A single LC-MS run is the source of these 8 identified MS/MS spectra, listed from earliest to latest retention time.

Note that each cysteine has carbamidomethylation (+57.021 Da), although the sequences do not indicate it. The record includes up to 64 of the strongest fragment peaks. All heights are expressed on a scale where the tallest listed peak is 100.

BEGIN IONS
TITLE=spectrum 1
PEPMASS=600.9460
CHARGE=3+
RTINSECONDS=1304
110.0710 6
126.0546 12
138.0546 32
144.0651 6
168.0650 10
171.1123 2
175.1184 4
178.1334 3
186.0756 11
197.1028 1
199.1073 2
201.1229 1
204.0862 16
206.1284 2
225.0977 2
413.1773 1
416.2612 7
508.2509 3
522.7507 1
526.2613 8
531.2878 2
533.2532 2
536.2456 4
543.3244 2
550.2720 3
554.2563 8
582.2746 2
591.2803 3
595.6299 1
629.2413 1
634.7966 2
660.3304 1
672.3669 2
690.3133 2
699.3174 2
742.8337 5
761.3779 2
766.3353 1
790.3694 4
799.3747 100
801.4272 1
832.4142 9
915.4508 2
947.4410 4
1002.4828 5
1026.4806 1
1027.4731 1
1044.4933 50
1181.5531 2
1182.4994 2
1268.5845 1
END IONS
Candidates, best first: {"LSESHPDATEDLQR with O-linked sugar of composition HexNAc1 (+203.079 Da); the site is not settled": "90%"}
What each peak is:
799.37  Y0++
1044.49  y9
138.05  ox HexNAc fragment
204.09  ox HexNAc
186.08  ox HexNAc-H2O
168.07  ox HexNAc-2H2O
832.41  y7
526.26  a5
554.26  b5
416.26  y3
110.07  imm. H
144.07  ox HexNAc fragment
742.83  y13++
536.25  b5-H2O
947.44  y8
175.12  y1
591.28  y10++
634.80  y11++
225.10  internal SH
531.29  y4
699.32  y12++
1181.55  y10
761.38  y6
582.27  y10-H2O++
533.25  Y0+++
1182.50  b11
690.31  y12-H2O++
629.24  internal PDATED
522.75  y9++
1027.47  y9-NH3
1026.48  y9-H2O
201.12  b2
197.10  internal SH-CO
1268.58  y11
766.34  b7
660.33  y5

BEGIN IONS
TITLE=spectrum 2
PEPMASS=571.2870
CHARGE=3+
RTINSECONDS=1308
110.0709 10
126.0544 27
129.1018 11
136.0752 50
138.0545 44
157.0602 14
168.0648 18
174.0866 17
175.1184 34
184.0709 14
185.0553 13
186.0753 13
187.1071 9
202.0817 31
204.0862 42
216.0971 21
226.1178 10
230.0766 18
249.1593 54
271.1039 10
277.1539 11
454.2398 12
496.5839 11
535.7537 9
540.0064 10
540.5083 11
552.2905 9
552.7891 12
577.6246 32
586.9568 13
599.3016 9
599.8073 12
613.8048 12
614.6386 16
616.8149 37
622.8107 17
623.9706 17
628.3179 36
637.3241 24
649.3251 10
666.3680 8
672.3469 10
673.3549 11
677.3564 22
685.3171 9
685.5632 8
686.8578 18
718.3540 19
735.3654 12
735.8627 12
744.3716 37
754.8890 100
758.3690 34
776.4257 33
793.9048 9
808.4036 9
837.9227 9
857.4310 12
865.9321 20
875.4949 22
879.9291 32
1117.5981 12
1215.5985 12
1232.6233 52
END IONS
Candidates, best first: {"YIDNQVVSTKGER with O-linked sugar of composition HexNAc1 (+203.079 Da) (unlocalised)": "90%"}
What each peak is:
754.89  Y0++
249.16  a2
1232.62  y11
136.08  imm. Y
138.05  ox HexNAc fragment
204.09  ox HexNAc
616.81  y11++
175.12  y1
776.43  y7
202.08  internal DN-CO
875.49  y8
677.36  y6
230.08  internal DN
168.06  ox HexNAc-2H2O
186.08  ox HexNAc-H2O
1117.60  y10
1215.60  y11-NH3
673.35  y12++
277.15  b2
187.11  internal VS

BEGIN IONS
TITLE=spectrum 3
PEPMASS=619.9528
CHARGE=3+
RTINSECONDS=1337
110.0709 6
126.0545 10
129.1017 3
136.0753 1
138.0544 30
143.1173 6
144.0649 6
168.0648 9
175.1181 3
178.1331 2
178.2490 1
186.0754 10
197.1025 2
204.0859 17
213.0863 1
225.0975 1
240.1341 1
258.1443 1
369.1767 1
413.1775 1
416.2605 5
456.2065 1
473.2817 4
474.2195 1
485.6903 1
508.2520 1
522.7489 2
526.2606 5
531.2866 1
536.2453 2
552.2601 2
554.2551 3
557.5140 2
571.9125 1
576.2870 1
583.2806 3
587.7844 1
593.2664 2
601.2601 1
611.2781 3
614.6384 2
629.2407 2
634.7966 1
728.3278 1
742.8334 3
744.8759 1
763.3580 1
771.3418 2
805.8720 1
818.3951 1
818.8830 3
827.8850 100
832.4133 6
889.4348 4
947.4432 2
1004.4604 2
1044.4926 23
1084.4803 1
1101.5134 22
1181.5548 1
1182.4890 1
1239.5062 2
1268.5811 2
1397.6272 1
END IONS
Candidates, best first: {"KEESHSNDQSPQIR, carrying O-linked sugar of composition HexNAc1 (+203.079 Da) at an undetermined site": "90%"}
What each peak is:
827.89  Y0++
138.05  ox HexNAc fragment
1044.49  y9
204.09  ox HexNAc
186.08  ox HexNAc-H2O
168.06  ox HexNAc-2H2O
110.07  imm. H
144.06  ox HexNAc fragment
416.26  y3
175.12  y1
611.28  b5
583.28  a5
552.26  Y0+++
593.27  b5-H2O
197.10  internal SH-CO
1239.51  b11
522.75  y9++
1268.58  y11
258.14  b2
474.22  b4
1181.55  y10
634.80  y11++
369.18  b3-H2O
225.10  internal SH
456.21  b4-H2O
240.13  b2-H2O
1397.63  y12

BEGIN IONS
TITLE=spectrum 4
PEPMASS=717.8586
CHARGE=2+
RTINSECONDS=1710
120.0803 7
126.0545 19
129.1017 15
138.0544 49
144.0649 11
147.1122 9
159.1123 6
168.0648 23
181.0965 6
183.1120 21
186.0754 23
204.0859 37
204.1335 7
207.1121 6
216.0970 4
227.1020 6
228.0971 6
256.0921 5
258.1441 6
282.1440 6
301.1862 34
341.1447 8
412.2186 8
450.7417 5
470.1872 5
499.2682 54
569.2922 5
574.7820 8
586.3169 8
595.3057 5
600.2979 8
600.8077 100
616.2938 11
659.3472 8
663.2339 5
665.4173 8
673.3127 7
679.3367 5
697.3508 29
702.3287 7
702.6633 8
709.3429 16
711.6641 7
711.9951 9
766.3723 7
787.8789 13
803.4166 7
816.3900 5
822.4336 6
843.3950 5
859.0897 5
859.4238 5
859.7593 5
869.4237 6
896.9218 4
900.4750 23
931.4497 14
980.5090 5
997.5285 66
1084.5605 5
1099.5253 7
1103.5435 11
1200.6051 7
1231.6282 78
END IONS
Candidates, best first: {"FSPPSSSLQPGK and O-linked sugar of composition HexNAc1 (+203.079 Da), position not fixed by the fragments": "90%"}
What each peak is:
1231.63  Y0
997.53  y10
499.27  y10++
138.05  ox HexNAc fragment
204.09  ox HexNAc
301.19  y3
900.48  y9
168.06  ox HexNAc-2H2O
186.08  ox HexNAc-H2O
129.10  y1-H2O
931.45  b9
144.06  ox HexNAc fragment
147.11  y1
600.30  internal PSSSLQ
412.22  y4-NH3
803.42  y8
120.08  imm. F
204.13  y2
207.11  a2
282.14  internal SPP
980.51  y10-NH3
569.29  internal PPSSSL
450.74  y9++
1084.56  y11

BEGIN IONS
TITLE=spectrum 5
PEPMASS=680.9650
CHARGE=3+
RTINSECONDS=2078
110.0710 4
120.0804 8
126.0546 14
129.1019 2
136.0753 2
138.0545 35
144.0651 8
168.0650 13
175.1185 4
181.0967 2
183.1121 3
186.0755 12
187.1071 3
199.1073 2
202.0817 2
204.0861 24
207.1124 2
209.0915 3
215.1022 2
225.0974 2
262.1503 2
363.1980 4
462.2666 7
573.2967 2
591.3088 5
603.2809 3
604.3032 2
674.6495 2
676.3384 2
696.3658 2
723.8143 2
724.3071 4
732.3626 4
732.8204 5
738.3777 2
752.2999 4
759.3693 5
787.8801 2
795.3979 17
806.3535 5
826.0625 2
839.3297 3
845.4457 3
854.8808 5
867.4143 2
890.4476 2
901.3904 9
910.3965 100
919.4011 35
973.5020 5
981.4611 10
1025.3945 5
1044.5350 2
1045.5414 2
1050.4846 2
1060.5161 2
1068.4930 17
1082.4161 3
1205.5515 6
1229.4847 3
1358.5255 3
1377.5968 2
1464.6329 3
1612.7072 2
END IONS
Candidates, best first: {"EPFSGDHSADGFEVTSR plus O-linked sugar of composition HexNAc1 (+203.079 Da), site not determined": "90%"}
What each peak is:
138.05  ox HexNAc fragment
919.40  Y0++
204.09  ox HexNAc
795.40  y7
1068.49  y10
168.07  ox HexNAc-2H2O
186.08  ox HexNAc-H2O
981.46  y9
120.08  imm. F
144.07  ox HexNAc fragment
462.27  y4
1205.55  y11
854.88  y16++
591.31  y5
1025.39  b10-H2O
732.82  y14++
806.35  y15++
110.07  imm. H
752.30  b7-H2O
724.31  y14-NH3++
363.20  y3
175.12  y1
1358.53  b13-H2O
1082.42  b11-H2O
839.33  b8-H2O
603.28  y11++
1464.63  y14
209.09  b2-H2O
1229.48  b12-H2O
723.81  y14-H2O++
262.15  y2
1377.60  y13
199.11  a2
225.10  internal HS
1050.48  y10-H2O
738.38  y6
573.30  y5-H2O

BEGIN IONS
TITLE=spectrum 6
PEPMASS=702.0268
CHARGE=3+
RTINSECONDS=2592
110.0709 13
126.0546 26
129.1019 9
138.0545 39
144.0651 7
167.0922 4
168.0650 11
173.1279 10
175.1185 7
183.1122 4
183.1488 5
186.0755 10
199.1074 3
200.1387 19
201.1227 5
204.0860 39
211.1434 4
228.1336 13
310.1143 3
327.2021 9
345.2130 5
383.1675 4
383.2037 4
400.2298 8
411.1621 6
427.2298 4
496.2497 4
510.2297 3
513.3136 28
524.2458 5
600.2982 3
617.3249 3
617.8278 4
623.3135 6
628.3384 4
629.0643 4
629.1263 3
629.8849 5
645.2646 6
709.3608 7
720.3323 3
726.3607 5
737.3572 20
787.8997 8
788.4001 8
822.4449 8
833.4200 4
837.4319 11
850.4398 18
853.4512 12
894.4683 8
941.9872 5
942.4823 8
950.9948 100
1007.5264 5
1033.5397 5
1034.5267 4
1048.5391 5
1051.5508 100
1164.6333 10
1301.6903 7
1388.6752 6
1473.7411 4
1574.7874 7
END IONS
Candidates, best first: {"NLVTGDHIPTPQDLPQR and O-linked sugar of composition HexNAc1 (+203.079 Da), position not fixed by the fragments": "90%"}
What each peak is:
1051.55  y9
950.99  Y0++
204.09  ox HexNAc
138.05  ox HexNAc fragment
513.31  y4
737.36  b7
200.14  a2
850.44  b8
228.13  b2
110.07  imm. H
853.45  y7
168.07  ox HexNAc-2H2O
837.43  y15++
1164.63  y10
186.08  ox HexNAc-H2O
173.13  internal VT-CO
327.20  b3
788.40  y14++ isotope
822.44  a8
400.23  y3
787.90  y14++
144.07  ox HexNAc fragment
175.12  y1
1574.79  y14
1301.69  y11
709.36  a7
1388.68  b13
411.16  internal TGDH
1033.54  y9-H2O
201.12  internal VT
183.15  internal IP-CO
1048.54  b10
1473.74  y13
183.11  internal VT-H2O
383.20  y3-NH3
1034.53  y9-NH3
427.23  y7++
833.42  b8-NH3
628.34  y5
211.14  internal IP
310.11  internal GDH
720.33  b7-NH3
199.11  internal PT
600.30  b6

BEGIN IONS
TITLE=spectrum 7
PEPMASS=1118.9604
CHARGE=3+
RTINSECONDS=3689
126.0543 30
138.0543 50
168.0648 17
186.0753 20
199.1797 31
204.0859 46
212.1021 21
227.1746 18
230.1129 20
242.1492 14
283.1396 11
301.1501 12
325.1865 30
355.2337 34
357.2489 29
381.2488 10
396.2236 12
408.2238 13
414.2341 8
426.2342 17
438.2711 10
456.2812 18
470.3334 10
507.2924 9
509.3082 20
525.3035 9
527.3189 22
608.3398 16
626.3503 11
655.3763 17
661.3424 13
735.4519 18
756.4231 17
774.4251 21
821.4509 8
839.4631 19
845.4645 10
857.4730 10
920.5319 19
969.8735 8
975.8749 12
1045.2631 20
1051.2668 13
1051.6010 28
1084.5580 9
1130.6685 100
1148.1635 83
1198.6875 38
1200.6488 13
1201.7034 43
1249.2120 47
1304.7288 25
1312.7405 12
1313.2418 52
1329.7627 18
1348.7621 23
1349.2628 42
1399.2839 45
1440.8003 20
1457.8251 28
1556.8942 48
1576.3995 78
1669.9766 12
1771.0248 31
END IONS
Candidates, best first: {"IIQTAQTTPVQTVTIVQQAPLGQHQLPIK, carrying O-linked sugar of composition HexNAc1 (+203.079 Da) at an undetermined site": "90%"}
What each peak is:
1130.67  y10
1148.16  y21++
1576.40  Y0++
1313.24  y24++
138.05  ox HexNAc fragment
1556.89  y14
1249.21  y23++
204.09  ox HexNAc
1399.28  y26++
1201.70  y11
1349.26  y25++ isotope
1198.69  y22++
355.23  b3
199.18  a2
1771.02  y16
325.19  internal PVQ
357.25  y3
1051.60  Y0+++ isotope
1457.83  y13
1304.73  y24-NH3++
1348.76  y25++
527.32  b5
212.10  internal QT-H2O
186.08  ox HexNAc-H2O
1440.80  y13-NH3
230.11  internal QT
509.31  b5-H2O
839.46  b8-H2O
920.53  y8
1329.76  y12
227.17  b2
456.28  b4
735.45  y6
168.06  ox HexNAc-2H2O
426.23  internal TPVQ
756.42  b7
655.38  b6
242.15  internal IQ
661.34  internal PLGQHQ
1051.27  Y0+++
301.15  internal QTA
975.87  y27+++
396.22  internal PLGQ
1312.74  y12-NH3
1669.98  y15
283.14  internal QTA-H2O
626.35  internal PVQTVT
438.27  b4-H2O
470.33  y4
857.47  b8
525.30  internal PVQTV
414.23  internal IQTA

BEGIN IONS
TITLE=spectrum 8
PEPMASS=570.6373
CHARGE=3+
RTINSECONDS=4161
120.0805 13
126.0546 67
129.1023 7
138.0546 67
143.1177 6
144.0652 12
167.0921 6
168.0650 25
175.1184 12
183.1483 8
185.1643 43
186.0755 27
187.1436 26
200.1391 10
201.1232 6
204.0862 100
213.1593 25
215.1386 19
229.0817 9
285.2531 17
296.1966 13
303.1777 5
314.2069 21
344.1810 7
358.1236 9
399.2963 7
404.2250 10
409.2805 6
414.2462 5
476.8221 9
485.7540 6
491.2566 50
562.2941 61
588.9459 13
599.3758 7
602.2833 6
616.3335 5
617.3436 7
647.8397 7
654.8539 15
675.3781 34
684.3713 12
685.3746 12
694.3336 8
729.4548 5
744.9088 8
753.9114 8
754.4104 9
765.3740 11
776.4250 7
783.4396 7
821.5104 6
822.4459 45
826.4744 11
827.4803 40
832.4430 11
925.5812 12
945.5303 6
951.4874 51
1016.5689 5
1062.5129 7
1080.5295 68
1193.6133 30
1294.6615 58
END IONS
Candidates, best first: {"LVTLEEFLASTQR and O-linked sugar of composition HexNAc1 (+203.079 Da), position not fixed by the fragments": "90%"}
What each peak is:
204.09  ox HexNAc
1080.53  y9
138.05  ox HexNAc fragment
562.29  y5
1294.66  y11
951.49  y8
491.26  y4
822.45  y7
185.16  a2
675.38  y6
1193.61  y10
186.08  ox HexNAc-H2O
187.14  internal TL-CO
213.16  b2
168.07  ox HexNAc-2H2O
314.21  b3
215.14  internal TL
296.20  b3-H2O
120.08  imm. F
144.07  ox HexNAc fragment
175.12  y1
685.37  b6
832.44  b7
404.23  y3
754.41  Y0++ isotope
753.91  Y0++
1062.51  y9-H2O
647.84  y11++
344.18  internal TLE
409.28  b4-H2O
945.53  b8
201.12  internal VT
303.18  y2
1016.57  b9

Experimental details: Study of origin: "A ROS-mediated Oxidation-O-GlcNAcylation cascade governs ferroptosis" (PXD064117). The sample was sourced from Homo sapiens. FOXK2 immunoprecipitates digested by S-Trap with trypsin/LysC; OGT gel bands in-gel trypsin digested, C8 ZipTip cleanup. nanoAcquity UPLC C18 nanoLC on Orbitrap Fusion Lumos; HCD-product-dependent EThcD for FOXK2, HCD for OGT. Recorded for this sample: material: immunoprecipitated FOXK2 protein; extract: FOXK2 immunoprecipitation, S-Trap digest. Protease used: trypsin. Acquired on Orbitrap Fusion Lumos with HCD.